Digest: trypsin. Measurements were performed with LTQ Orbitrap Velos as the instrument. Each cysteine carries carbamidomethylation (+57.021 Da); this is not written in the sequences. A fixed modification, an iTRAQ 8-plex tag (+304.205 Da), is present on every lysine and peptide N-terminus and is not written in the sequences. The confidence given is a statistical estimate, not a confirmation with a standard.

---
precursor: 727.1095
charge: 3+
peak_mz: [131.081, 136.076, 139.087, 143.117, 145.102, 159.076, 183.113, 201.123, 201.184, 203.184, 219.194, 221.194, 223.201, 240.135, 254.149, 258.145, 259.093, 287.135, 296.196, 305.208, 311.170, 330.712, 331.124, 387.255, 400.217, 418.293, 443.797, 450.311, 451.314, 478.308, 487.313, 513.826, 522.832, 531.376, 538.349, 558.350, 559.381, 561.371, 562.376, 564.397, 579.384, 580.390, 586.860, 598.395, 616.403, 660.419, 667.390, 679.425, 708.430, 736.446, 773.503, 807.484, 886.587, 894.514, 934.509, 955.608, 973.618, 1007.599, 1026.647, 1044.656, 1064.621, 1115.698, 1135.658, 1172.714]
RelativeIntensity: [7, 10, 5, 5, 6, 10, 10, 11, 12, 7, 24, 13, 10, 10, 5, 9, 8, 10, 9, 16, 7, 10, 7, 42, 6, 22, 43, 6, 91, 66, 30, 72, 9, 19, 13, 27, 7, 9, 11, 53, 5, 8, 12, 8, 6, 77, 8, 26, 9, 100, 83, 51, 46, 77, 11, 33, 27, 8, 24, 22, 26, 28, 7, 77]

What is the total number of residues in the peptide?
Length: 16 residues.

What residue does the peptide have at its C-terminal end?
K, lysine.

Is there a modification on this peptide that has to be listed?
No, none.

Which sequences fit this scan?
1. LLEILSAAGLSAGDIK, 99%

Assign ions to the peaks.
131.08 int. SA-CO, 159.08 int. SA, 183.11 int. LS-H2O, 201.12 int. LS, 240.14 int. GLS-H2O, 258.15 int. GLS, 287.14 int. SAAG, 331.12 int. SAGD, 418.29 b1, 451.31 y1, 531.38 b2, 564.40 y2, 660.42 b3, 679.43 y3, 736.45 y4, 773.50 b4, 807.48 y5, 886.59 b5, 894.51 y6, 955.61 b6-H2O, 973.62 b6, 1007.60 y7, 1026.65 b7-H2O, 1044.66 b7, 1064.62 y8, 1115.70 b8, 1135.66 y9, 1172.71 b9

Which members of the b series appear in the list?
b1, b2, b3, b4, b5, b6, b7, b8 and b9.

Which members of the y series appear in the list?
y1, y2, y3, y4, y5, y6, y7, y8 and y9.

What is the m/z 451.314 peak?
The ion y1 gives the peak at m/z 451.314; it corresponds to the last residue (K), charge 1+.

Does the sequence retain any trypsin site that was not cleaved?
No missed cleavages.